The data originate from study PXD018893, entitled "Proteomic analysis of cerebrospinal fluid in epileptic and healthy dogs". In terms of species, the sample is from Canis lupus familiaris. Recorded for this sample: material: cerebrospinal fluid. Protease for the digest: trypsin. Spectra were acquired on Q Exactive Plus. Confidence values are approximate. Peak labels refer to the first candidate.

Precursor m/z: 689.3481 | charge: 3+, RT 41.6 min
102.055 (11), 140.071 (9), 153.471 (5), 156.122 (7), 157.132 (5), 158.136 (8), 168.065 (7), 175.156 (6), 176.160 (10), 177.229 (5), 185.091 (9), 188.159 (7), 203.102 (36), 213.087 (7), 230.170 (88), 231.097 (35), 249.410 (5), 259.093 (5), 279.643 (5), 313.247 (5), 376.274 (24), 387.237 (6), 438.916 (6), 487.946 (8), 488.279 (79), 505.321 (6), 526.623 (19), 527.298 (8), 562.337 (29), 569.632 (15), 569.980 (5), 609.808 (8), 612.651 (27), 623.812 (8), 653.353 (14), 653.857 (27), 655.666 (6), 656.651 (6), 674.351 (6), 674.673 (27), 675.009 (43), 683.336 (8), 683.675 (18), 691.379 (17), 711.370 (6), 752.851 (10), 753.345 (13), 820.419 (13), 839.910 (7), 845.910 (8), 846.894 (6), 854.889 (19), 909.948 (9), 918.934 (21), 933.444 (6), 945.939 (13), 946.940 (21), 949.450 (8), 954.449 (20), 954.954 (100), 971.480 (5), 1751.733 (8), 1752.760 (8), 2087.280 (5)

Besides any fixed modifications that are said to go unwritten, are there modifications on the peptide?
Yes, this peptide has a TMT 6/10/11-plex tag on K7 and a TMT 6/10/11-plex tag on K13.

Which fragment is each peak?
376.274 = y1; 505.321 = y2; 562.337 = y3; 691.379 = y4; 820.419 = y5; 949.450 = y6; 653.857 = y7++; 569.632 = y10+++; 612.651 = y11+++; 655.666 = y12+++; 231.097 = b2; 623.812 = b8++; 752.851 = b10++; 674.351 = y4-NH3; 909.948 = y11-NH3++; 213.087 = b2-H2O; 203.102 = a2; 683.336 = precursor-H2O+++; 683.675 = precursor-NH3+++; 102.055 = Imm-E; 230.170 = intact tag

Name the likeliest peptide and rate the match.
TEEEDRK(+229.16)EEEGEK(+229.16)
P(correct): 0.99